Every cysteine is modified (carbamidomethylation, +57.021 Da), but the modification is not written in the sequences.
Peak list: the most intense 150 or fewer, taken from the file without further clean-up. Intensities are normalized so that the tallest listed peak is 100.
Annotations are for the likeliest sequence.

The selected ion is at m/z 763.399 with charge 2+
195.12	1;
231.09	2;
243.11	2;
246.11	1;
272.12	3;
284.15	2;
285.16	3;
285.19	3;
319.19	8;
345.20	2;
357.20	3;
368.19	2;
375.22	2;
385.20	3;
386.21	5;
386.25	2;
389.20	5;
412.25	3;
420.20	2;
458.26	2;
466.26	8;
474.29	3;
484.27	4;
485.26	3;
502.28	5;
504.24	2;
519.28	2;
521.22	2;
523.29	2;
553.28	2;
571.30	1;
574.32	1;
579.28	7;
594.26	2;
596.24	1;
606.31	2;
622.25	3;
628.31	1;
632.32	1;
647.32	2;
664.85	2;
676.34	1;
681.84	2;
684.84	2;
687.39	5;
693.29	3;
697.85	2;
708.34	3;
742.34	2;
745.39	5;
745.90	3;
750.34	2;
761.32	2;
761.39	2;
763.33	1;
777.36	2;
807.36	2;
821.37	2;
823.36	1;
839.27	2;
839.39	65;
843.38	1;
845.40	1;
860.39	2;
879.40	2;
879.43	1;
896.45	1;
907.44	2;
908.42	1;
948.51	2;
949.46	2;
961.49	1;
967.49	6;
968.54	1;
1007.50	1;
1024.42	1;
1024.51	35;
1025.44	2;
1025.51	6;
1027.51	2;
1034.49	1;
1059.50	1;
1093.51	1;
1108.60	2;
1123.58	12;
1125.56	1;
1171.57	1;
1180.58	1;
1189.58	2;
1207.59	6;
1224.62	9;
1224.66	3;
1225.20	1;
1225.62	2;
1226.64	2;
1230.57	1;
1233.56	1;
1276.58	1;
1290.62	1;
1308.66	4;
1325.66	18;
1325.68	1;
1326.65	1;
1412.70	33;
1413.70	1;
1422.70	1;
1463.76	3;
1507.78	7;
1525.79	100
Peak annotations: 319.19 is y(3) | 579.28 is y(5) | 742.34 is y(6) | 839.39 is y(7) | 420.20 is y(7)++ | 967.49 is y(8) | 1024.51 is y(9) | 1123.58 is y(10) | 1224.62 is y(11) | 1325.66 is y(12) | 1412.70 is y(13) | 502.28 is b(5) | 687.39 is b(7) | 1207.59 is b(11) | 1308.66 is b(12) | 821.37 is y(7)-H2O | 949.46 is y(8)-H2O | 504.24 is y(9)-NH3++ | 553.28 is y(10)-H2O++ | 697.85 is y(13)-H2O++ | 284.15 is b(3)-H2O | 484.27 is b(5)-H2O | 1189.58 is b(11)-H2O | 1290.62 is b(12)-H2O | 681.84 is b(13)-NH3++ | 474.29 is a(5) | 1525.79 is p | 389.20 is int STTV | 622.25 is int PYMET | 693.29 is int PYMETA | 1025.51 is y(9) isotope | 1225.62 is y(11) isotope | 1413.70 is y(13) isotope
Putative IDs:
- ISTTVGKPYMETAK (very high)
PTMs: none; Molecular formula: C67H112N16O22S; Bond coverage: 11 of 13; From protein: Actin-like protein 7A (Actl7a, Q9QY84); Residues: 100-113; Order not shown by the fragments: M10-E11, A13-K14

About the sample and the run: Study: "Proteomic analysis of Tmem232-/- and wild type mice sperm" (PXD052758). Material from Mus musculus was analysed. Sample details: material: sperm from caudal epididymis; time: 8 weeks old; multiplexed genotypes: Tmem232 knockout and wild type. Proteolysis was carried out with trypsin. Instrument used: timsTOF Pro. Fragment m/z values are singly charged equivalents where a charge could be assigned, and as recorded otherwise.